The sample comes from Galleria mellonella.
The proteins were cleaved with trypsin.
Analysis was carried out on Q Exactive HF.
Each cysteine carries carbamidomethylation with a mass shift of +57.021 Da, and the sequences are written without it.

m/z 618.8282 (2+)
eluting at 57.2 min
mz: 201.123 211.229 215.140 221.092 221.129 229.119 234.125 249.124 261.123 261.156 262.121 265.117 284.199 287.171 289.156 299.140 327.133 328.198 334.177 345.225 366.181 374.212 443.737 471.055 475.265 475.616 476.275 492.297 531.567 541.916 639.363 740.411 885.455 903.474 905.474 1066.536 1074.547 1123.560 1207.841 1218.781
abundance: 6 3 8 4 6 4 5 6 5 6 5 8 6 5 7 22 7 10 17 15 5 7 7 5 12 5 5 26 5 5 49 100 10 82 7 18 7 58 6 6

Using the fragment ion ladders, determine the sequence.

The precursor at m/z 618.8282 with charge 2+ has a neutral mass of 1235.642 Da.

Here is the y series, read from the C-terminus and starting from water plus a proton (19.018):
y 345.225: +326.207 = residues not identified by this step
y 492.297: +147.072 = F
y 639.363: +147.066 = F
y 740.411: +101.048 = T
y 903.474: +163.063 = Y
y 1066.536: +163.062 = Y
y 1123.560: +57.024 = G
Delta mass, final y ion to intact peptide (MH+): 113.09 = L/I

The steps fix LGYYTFF(326.207 Da), where a mass stands for residues that they leave open. Each L may be isoleucine.

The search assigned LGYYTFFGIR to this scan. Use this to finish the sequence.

GIR accounts for the 326.207 gap (calc. 326.207).
Whole peptide: calculated 1235.634 Da, measured 1235.642.

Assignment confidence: 99%
Interpreted peaks:
y6	740.411
y7	903.474
y9	1123.560
y5	639.363
y4	492.297
int(YY-CO)	299.140
y8	1066.536
b3	334.177
y3	345.225
y4-NH3	475.265
y3-NH3	328.198
int(YT)	265.117
int(YY)	327.133
int(TF)	249.124
int(TF-CO)	221.129
int(GY)	221.092